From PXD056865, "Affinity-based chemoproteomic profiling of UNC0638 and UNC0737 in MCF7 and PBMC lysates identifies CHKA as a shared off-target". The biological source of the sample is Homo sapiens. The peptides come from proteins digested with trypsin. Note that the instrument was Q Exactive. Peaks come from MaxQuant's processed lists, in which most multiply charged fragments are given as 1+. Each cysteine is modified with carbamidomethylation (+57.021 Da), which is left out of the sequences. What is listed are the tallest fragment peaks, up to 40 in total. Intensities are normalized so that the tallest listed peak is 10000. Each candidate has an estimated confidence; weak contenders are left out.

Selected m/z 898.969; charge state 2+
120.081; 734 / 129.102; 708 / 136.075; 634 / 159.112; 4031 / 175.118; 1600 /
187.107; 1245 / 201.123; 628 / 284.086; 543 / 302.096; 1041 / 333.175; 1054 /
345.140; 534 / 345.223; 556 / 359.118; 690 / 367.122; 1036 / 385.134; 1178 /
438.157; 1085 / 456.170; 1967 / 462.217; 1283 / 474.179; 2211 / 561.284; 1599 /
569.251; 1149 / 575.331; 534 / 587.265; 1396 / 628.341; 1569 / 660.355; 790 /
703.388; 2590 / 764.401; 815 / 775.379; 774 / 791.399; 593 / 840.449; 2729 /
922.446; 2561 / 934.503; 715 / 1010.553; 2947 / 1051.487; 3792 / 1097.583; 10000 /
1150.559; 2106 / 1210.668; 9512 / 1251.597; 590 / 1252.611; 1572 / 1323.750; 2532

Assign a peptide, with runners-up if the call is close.
EGDTAILSLGHGAMVAVR (confident)

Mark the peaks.
y1 175.118 | y3 345.223 | y5 575.331 | y7 703.388 | y8 840.449 | y10 1010.553 | y11 1097.583 | y12 1210.668 | y13 1323.750 | b3 302.096 | b5 474.179 | b6 587.265 | b3-18 284.086 | b4-18 385.134 | b5-18 456.170 | b6-18 569.251 | internal-LS 201.123 | internal-GDTA 345.140

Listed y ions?
y1, y3, y5, y7, y8, y10, y11, y12 and y13.